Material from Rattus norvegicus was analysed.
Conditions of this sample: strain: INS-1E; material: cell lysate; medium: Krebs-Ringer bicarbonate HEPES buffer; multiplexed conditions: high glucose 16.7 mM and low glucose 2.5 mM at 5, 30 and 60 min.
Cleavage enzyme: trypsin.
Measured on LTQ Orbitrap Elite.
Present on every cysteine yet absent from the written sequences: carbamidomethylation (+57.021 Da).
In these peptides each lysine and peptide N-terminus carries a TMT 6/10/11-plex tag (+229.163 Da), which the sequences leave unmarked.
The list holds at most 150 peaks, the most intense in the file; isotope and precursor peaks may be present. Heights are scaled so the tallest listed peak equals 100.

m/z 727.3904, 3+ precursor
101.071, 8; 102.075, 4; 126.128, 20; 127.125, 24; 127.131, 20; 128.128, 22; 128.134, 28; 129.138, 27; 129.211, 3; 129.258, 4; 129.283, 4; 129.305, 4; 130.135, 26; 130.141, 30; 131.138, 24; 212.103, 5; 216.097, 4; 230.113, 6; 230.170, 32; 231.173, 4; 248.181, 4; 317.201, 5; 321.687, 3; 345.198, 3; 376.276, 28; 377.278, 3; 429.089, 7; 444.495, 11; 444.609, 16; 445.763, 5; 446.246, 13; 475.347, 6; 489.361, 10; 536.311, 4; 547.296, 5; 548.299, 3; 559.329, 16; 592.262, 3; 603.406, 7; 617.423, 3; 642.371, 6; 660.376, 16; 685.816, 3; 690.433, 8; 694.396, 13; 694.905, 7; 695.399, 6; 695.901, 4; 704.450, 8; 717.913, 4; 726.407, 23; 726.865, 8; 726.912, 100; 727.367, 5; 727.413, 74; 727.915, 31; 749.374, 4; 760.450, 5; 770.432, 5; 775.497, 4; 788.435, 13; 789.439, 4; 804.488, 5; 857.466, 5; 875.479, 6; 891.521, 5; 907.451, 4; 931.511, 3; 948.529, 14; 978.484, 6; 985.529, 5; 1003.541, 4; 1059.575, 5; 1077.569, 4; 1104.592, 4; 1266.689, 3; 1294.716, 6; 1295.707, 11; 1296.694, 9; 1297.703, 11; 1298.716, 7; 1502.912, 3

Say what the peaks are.
immonium Q = 101.071 | reporter ion = 126.128 | reporter ion = 127.125 | reporter ion = 127.131 | reporter ion = 128.128 | reporter ion = 128.134 | reporter ion = 129.138 | reporter ion = 130.135 | reporter ion = 130.141 | reporter ion = 131.138 | internal TQ-H2O = 212.103 | internal QS = 216.097 | internal TQ = 230.113 | tag ion = 230.170 | tag ion M+1 = 231.173 | b1 = 317.201 | y1 = 376.276 | y1 M+1 = 377.278 | b2 = 446.246 | y2 = 489.361 | b3 = 559.329 | y3 = 603.406 | b4-H2O = 642.371 | b4 = 660.376 | y4 = 690.433 | b5-H2O = 770.432 | b5 = 788.435 | b5 M+1 = 789.439 | y5 = 804.488 | b6-H2O = 857.466 | b6 = 875.479 | y6 = 891.521 | y7-NH3 = 931.511 | y7 = 948.529 | b7-H2O = 985.529 | b7 = 1003.541 | y8-NH3 = 1059.575 | b8 = 1104.592

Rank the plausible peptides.
SELTQSQTQGSNSNLK
Reliability: confident

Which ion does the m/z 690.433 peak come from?
m/z 690.433, ion y4, the last 4 residues (SNLK), charge 1+.

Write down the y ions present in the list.
y1, y2, y3, y4, y5, y6 and y7.